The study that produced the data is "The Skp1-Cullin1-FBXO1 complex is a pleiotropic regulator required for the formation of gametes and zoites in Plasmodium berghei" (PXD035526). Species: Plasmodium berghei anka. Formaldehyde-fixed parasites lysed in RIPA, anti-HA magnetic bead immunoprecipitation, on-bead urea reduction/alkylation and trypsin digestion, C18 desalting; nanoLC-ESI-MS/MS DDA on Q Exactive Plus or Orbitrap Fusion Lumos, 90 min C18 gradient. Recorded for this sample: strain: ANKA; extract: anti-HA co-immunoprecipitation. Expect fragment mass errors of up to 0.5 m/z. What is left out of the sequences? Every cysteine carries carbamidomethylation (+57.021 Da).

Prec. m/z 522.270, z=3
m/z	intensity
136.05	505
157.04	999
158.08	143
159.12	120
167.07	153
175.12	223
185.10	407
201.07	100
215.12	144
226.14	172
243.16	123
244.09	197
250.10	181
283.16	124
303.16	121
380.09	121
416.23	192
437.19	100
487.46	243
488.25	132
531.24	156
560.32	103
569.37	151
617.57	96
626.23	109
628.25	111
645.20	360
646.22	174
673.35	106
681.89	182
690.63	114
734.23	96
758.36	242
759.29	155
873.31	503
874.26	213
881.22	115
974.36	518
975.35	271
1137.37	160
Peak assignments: 136.05 [immonium Y], 157.04 [a2 or y1-H2O], 167.07 [b2-H2O], 175.12 [y1], 185.10 [b2], 303.16 [y2], 380.09 [y6++ or y9+++], 416.23 [y3], 437.19 [y7++], 531.24 [y4], 560.32 [y9-H2O++], 569.37 [y9++], 626.23 [y10++], 628.25 [y5-NH3], 645.20 [y5], 646.22 [y5 13C], 681.89 [y11-H2O++], 690.63 [y11++], 758.36 [y6], 759.29 [y6 13C], 873.31 [y7], 874.26 [y7 13C], 974.36 [y8], 975.35 [y8 13C], 1137.37 [y9]
Peptide call: ALENYTN[+0.9840]INDIKR - 0.80; or ALENYTNIN[+0.9840]DIKR - 0.20